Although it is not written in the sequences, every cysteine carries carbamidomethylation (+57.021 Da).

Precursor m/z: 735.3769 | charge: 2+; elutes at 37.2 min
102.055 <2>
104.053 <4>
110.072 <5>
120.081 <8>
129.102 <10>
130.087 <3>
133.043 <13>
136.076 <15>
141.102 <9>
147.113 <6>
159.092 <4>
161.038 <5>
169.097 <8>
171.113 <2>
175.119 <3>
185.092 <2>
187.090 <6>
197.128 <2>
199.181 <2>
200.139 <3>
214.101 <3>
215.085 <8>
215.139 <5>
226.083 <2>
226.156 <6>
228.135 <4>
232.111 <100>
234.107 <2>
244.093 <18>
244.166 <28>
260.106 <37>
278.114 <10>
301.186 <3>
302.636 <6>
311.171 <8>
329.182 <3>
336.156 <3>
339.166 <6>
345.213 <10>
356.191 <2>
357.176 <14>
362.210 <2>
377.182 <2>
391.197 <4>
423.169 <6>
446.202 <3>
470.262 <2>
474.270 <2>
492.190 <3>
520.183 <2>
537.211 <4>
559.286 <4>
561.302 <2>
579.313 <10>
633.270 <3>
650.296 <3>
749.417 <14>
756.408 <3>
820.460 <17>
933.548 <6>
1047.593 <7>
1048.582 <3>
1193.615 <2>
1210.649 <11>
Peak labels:
  147.11 y1
  244.17 y2
  345.21 y3
  579.31 y5
  749.42 y7
  820.46 y8
  933.55 y9
  1210.65 y11
  260.11 b2
  423.17 b3
  537.21 b4
  650.30 b5
  129.10 y1-H2O
  130.09 y1-NH3
  226.16 y2-H2O
  474.27 y4-H2O
  561.30 y5-H2O
  1193.62 y11-NH3
  520.18 b4-NH3
  633.27 b5-NH3
  133.04 a1
  232.11 a2
  171.11 internal GI
  200.14 internal NL-CO
  228.14 internal NL
  278.11 internal YN
  329.18 internal AGIS
  336.16 internal SFT
  356.19 internal NLAG
  377.18 internal VYN
  391.20 internal YNL
  120.08 Imm-F
  136.08 Imm-Y
Rank 1: CVYNLAGISFTPK (0.99)
Formula: C67H104N16O19S
Monoisotopic mass: 1468.7384 Da
Error: +0.6 ppm
Intensity explained: 70%
Bonds covered: 9 of 12
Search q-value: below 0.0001
From protein: L-threonine 3-dehydrogenase, mitochondrial (EmuJ_000511900, A0A068Y017)
Location: 275-287
Protein's organism: Echinococcus multilocularis
Precursor neutral mass: 1468.739 Da
Order taken from the database: C1-V2, G7-I8, S9-F10

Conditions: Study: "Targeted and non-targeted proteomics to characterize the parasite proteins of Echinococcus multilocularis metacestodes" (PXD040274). This one is from Echinococcus multilocularis. Sample details: material: metacestode vesicle tissue; method: nanoLC C18, Q Exactive, data-dependent label-free. Proteolysis: trypsin. Dissociation method: HCD.